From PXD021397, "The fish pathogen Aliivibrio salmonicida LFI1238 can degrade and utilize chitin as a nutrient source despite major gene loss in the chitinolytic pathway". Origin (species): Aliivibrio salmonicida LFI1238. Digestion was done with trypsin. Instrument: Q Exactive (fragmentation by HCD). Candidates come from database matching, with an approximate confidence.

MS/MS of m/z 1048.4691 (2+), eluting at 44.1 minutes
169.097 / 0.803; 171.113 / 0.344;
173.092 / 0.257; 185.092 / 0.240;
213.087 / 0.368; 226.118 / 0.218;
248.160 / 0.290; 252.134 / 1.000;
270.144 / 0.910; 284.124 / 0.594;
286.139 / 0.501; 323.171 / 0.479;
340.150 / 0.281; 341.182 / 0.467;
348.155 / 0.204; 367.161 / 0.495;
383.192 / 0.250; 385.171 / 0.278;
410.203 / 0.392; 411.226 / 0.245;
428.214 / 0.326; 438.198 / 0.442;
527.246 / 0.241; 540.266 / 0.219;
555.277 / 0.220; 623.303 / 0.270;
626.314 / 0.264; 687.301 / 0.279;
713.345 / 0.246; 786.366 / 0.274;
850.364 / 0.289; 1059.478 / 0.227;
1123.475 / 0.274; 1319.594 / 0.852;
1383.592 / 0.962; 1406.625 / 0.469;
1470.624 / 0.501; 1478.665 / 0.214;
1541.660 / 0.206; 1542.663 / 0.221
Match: AVDPATASPYSWYM(+15.99)EYTK
Reliability: high
Modifications: oxidation on M14; Error: -0.4 ppm; Explained intensity: 72%; Cleavages seen: 12 of 17; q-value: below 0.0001; Measured neutral mass: 2094.924 Da; Order not fixed by the main ion series: A1-V2, A5-T6, P9-Y10, S11-W12, T17-K18
Annotation:
248.160	y2
411.226	y3
540.266	y4
687.301	y5
850.364	y6
1123.475	y8
1383.592	y10
1470.624	y11
1541.660	y12
171.113	b2
286.139	b3
383.192	b4
555.277	b6
626.314	b7
713.345	b8
623.303	y5-CH4SO
786.366	y6-CH4SO
1059.478	y8-CH4SO
1319.594	y10-CH4SO
1406.625	y11-CH4SO
252.134	PAT-H2O internal
270.144	PAT internal
284.124	DPA internal
341.182	PATA internal
348.155	SPY internal
385.171	DPAT internal
428.214	PATAS internal
1542.663	y12 isotope